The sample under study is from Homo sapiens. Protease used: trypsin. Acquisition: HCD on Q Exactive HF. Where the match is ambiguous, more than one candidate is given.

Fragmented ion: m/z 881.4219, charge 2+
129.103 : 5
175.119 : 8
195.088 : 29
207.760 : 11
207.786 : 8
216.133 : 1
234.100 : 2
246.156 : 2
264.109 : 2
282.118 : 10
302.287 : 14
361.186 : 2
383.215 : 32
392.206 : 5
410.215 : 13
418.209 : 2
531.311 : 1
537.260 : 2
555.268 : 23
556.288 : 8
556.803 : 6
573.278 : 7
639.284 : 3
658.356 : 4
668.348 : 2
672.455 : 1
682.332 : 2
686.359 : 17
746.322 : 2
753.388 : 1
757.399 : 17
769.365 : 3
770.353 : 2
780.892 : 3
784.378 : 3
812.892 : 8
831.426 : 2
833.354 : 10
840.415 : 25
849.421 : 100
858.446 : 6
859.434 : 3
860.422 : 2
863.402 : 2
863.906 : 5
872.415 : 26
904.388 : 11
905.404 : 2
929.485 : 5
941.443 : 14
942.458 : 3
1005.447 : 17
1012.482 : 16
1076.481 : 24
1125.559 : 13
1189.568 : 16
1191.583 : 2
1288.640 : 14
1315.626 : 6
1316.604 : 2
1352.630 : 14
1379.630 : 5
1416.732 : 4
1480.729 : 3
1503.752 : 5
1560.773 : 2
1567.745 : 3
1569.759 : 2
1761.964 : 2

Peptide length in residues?
The peptide has 16 residues.

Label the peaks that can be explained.
175.119 is y1 | 195.088 is b2 | 216.133 is int. SK | 246.156 is y2 | 264.109 is b3-H2O | 282.118 is b3 | 383.215 is y3 | 392.206 is b4-H2O | 410.215 is b4 | 555.268 is b5-H2O | 573.278 is b5 | 668.348 is b6-H2O | 682.332 is y6-CH4SO | 686.359 is b6 | 746.322 is y6 | 757.399 is b7 | 769.365 is y7-CH4SO | 780.892 is y15-CH4SO²⁺ | 784.378 is y14²⁺ | 812.892 is y15²⁺ | 833.354 is y7 | 849.421 is precursor-CH4SO²⁺ | 858.446 is b8 | 872.415 is precursor-H2O²⁺ | 904.388 is y8 | 929.485 is b9 | 941.443 is y9-CH4SO | 1005.447 is y9 | 1012.482 is y10-CH4SO | 1076.481 is y10 | 1125.559 is y11-CH4SO | 1189.568 is y11 | 1315.626 is b13-CH4SO | 1352.630 is y12 | 1379.630 is b13 | 1416.732 is y13-CH4SO | 1480.729 is y13 | 1503.752 is y14-CH4SO | 1560.773 is y15-CH4SO | 1567.745 is y14

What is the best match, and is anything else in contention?
HGSKYLATASTM(ox)DHAR
Conf.: high, 99%

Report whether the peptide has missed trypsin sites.
Yes, 1: after K4.

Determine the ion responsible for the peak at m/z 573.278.
At m/z 573.278: b5, corresponding to the first 5 residues (HGSKY), charge 1+.

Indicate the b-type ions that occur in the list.
b2, b3, b4, b5, b6, b7, b8, b9 and b13.

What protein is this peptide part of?
Myelin basic protein (MBP, P02686), residues 144 to 159.